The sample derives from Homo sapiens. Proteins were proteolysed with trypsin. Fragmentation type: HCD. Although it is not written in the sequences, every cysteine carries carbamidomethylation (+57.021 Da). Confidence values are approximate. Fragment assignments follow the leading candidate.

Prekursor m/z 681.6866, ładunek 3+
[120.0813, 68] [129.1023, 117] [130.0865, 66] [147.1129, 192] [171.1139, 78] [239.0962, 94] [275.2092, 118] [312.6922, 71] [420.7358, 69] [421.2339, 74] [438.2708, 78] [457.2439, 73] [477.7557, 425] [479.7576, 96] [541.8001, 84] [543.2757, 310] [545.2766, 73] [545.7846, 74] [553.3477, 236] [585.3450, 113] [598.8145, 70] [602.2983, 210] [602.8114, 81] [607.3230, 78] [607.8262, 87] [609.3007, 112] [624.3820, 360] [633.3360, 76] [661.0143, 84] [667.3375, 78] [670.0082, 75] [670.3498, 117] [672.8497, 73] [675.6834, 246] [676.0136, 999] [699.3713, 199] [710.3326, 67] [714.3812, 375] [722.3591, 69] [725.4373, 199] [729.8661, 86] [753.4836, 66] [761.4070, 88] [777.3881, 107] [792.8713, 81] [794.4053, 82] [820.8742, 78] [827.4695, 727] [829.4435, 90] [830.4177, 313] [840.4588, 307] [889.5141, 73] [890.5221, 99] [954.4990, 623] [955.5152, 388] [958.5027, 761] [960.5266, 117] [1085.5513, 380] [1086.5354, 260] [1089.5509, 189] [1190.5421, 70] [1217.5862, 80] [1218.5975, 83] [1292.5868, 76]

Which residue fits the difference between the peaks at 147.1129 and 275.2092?
Observed difference: 128.0963. Matching residue: lysine (K). Residue mass: 128.0950.

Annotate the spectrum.
- imm F, 120.08
- y(1)-H2O, 129.10
- y(1)-NH3, 130.09
- y(1), 147.11
- internal VA, 171.11
- y(2), 275.21
- b(6)^2+, 312.69
- b(8)^2+, 420.74
- b(8)^2+ isotope, 421.23
- y(3), 438.27
- b(9)^2+, 477.76
- y(7)^2+, 479.76
- b(10)^2+, 543.28
- y(8)^2+, 545.28
- b(5), 553.35
- y(4), 585.35
- y(9)^2+, 602.30
- b(6), 624.38
- parent-H2O^3+, 675.68
- parent-NH3^3+, 676.01
- y(11)^2+, 710.33
- y(5), 714.38
- b(7), 725.44
- b(13)^2+, 729.87
- y(6), 827.47
- b(8), 840.46
- b(9), 954.50
- y(7), 958.50
- b(10), 1085.55
- y(8), 1089.55

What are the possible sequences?
RPLSVATDNMMLEFYKK
Posterior probability: 99%